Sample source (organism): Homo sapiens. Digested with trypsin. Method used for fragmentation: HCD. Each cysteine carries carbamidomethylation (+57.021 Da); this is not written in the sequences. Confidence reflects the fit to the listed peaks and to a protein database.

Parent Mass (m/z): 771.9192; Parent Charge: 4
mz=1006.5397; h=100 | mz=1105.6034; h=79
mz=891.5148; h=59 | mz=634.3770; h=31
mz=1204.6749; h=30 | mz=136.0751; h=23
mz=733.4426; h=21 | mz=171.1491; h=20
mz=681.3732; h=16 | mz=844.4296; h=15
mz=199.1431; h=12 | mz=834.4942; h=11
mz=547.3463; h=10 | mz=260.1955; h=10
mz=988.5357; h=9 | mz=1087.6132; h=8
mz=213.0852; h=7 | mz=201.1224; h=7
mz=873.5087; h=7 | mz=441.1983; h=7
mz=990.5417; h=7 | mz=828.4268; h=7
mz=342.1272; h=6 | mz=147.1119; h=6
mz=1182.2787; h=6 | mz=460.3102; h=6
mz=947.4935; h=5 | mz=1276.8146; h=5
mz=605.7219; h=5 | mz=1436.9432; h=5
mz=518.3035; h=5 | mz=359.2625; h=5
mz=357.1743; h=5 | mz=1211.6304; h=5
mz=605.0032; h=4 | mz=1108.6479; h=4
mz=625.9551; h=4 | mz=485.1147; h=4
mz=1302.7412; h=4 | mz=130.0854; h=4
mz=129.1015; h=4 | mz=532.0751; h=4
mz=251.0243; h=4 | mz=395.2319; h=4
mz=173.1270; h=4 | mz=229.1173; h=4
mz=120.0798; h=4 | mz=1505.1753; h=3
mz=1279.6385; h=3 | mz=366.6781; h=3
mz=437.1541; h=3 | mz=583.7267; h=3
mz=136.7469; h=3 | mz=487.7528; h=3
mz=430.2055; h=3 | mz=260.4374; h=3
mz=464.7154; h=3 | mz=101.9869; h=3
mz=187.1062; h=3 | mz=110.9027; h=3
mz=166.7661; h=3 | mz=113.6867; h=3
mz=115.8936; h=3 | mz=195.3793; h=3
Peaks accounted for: 147.11 [y1] | 260.20 [y2] | 359.26 [y3] | 460.31 [y4] | 547.35 [y5] | 634.38 [y6] | 733.44 [y7] | 834.49 [y8] | 891.51 [y9] | 1006.54 [y10] | 1105.60 [y11] | 1204.67 [y12] | 518.30 [b4] | 681.37 [b5] | 844.43 [b6] | 129.10 [y1-H2O] | 130.09 [y1-NH3] | 873.51 [y9-H2O] | 988.54 [y10-H2O] | 1087.61 [y11-H2O] | 201.12 [b3-H2O++] | 171.15 [VV-CO internal] | 187.11 [VS internal] | 199.14 [VV internal] | 213.09 [PD internal] | 229.12 [EV internal] | 342.13 [PDE internal] | 441.20 [PDEV internal] | 136.08 [immonium Y]
Best match: YRVVYYPTRGGKPDEVVVDGTVSSTVLK (99%)
Modifications: none | Chemical formula: C139H222N36O43 | Calculated monoisotopic mass: 3083.6291 Da | Precursor mass error: +6.0 ppm | Intensity explained: 79% | Bonds covered: 15 of 27 | From protein: Collagen alpha-1(XIV) chain (COL14A1, Q05707) | Protein positions: 383-410 | Species: Homo sapiens | Precursor neutral mass: 3083.648 Da